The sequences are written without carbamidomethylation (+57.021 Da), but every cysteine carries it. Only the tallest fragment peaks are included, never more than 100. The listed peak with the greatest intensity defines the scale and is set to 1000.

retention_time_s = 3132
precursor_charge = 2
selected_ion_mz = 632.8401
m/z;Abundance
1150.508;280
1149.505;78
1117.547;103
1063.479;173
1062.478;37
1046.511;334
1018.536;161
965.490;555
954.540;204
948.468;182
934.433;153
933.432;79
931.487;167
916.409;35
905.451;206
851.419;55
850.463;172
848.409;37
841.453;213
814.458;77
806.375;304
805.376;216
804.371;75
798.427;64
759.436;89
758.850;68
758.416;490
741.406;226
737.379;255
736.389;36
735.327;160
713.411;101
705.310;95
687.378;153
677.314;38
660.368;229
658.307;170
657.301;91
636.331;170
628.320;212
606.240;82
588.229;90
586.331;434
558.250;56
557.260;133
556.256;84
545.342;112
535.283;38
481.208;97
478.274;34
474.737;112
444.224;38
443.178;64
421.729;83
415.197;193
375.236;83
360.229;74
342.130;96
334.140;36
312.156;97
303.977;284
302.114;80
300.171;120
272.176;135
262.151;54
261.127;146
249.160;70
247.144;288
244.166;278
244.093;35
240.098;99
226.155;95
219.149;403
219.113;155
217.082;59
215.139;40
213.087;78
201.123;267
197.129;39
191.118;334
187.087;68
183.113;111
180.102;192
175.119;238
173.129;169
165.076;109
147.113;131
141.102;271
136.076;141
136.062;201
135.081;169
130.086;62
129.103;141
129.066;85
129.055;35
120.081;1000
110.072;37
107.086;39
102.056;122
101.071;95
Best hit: FVLM(+15.99)ATPNLSR (0.99)
Molecular formula: C56H93N15O16S | Mass error: +0.9 ppm | Residues whose order the peaks leave open: F1-V2, P7-N8
Peak assignments:
175.119 y1
262.151 y2
375.236 y3
586.331 y5
687.378 y6
758.416 y7
905.451 y8
1018.536 y9
247.144 b2
360.229 b3
841.453 y8-CH4SO
444.224 y8-H2O(2+)
954.540 y9-CH4SO
219.149 a2
120.081 immonium F

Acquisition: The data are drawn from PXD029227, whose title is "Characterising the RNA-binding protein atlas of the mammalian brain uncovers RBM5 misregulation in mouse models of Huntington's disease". The origin of the sample is Mus musculus. The sample: material: brain hemisphere dissociated cells; genotype: wild type (R6/2 littermate); treatment: not cross-linked; extract: oligo(dT) pull-down of RNA-bound peptides; method: Q Exactive HF, C18 nanoLC, DDA. enzyme=trypsin. How were the ions fragmented? By HCD.